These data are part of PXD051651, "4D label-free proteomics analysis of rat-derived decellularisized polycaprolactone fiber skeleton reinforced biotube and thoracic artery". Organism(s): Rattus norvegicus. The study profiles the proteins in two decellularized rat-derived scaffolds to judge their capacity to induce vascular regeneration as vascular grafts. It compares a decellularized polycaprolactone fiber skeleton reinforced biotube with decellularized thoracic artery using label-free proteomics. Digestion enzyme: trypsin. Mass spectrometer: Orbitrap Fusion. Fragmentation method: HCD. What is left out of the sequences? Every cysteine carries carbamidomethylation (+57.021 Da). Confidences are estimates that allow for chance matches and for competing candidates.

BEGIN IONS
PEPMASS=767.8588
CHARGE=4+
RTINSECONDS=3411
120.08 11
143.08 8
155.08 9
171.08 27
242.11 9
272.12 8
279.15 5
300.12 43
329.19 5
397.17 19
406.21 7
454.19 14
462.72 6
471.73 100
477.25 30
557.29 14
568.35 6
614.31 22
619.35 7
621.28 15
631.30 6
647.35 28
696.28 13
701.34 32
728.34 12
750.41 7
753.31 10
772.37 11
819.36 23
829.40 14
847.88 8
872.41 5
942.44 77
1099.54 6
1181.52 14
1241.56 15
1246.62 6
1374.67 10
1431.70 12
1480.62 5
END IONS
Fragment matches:
120.08,immonium F
143.08,internal-P[Oxidation]G-CO
155.08,internal-PG
171.08,internal-P[Oxidation]G
242.11,internal-GAP[Oxidation]
279.15,y5++
300.12,internal-P[Oxidation]GE
329.19,y3
397.17,internal-PP[Oxidation]GE
406.21,internal-PGPPG
462.72,y10-H2O++
471.73,y10++
477.25,internal-PGPPGA
557.29,y5
614.31,y6
619.35,a8
621.28,y13++
647.35,b8
701.34,y7
772.37,y8
819.36,y17++
829.40,y9
847.88,y18++
942.44,y10
1241.56,y13
1246.62,b14
1374.67,b15
1431.70,b16
Putative peptide: GLPGPPGAP[Oxidation]GPQGFQGPP[Oxidation]GEP[Oxidation]GEP[Oxidation]GASGPMGPR
Confidence: 0.30
Also possible: none found
Observed mass: 3067.406 Da